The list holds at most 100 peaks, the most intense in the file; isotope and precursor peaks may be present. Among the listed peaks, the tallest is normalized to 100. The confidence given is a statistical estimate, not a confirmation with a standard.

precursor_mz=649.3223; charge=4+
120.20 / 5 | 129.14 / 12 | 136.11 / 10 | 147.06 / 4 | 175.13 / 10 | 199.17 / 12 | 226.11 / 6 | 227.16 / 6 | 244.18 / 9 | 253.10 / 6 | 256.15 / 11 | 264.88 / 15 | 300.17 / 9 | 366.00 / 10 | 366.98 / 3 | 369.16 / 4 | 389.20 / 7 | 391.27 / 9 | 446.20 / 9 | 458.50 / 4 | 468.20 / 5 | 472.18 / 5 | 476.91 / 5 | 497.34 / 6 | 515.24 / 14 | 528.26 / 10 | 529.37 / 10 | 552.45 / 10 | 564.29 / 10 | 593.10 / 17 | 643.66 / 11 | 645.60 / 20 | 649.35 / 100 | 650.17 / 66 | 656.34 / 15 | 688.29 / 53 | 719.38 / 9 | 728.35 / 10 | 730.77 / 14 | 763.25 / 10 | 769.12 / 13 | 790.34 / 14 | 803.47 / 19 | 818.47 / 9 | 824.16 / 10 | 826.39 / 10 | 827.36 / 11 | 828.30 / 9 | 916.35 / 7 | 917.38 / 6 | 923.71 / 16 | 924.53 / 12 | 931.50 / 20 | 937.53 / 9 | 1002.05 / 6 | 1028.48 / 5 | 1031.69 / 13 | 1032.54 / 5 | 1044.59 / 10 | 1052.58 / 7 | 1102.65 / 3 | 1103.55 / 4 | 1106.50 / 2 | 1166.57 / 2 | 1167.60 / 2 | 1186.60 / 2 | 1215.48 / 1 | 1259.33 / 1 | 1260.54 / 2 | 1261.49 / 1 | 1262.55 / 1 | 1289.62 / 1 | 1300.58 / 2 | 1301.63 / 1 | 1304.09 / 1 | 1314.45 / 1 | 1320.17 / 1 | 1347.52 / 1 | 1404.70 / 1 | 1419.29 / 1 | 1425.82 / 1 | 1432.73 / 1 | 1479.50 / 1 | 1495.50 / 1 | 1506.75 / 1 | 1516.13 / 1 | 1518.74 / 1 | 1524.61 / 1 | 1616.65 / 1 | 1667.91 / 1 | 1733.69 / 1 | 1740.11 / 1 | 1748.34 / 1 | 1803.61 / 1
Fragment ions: y1 = 175.13 | a2 = 199.17 | y4++ = 264.88 | y5++ = 300.17 | y3 = 391.27 | y13+++ = 515.24 | y4 = 528.26 | a5 = 564.29 | y6 = 728.35 | y20+++ = 790.34 | b8 = 937.53 | y17++ = 1002.05 | b9 = 1052.58 | b19++ = 1102.65 | b10 = 1166.57 | y10 = 1186.60 | y11 = 1300.58 | y11 isotope = 1301.63
Proposed peptide: ILDHLTMIDNKNESELEAHLCR (firm)
Modifications: none
Formula: C109H180N32O37S2
Calculated monoisotopic mass: 2593.2629 Da
Matched intensity: 18%
Bond coverage: 12 of 21
Order not shown by the fragments: D3-L5, T6-I8, E13-L16, L20-C21

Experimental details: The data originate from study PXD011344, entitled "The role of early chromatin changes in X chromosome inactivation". Organism of origin: Mus musculus. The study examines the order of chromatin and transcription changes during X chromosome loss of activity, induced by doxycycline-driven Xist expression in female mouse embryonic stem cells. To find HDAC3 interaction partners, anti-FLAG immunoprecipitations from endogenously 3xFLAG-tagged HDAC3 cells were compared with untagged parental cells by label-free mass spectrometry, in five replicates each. Enzyme: trypsin. Precursors were fragmented using HCD; instrument: Orbitrap Fusion. Fragment masses are of low resolution, good to about 0.5 m/z.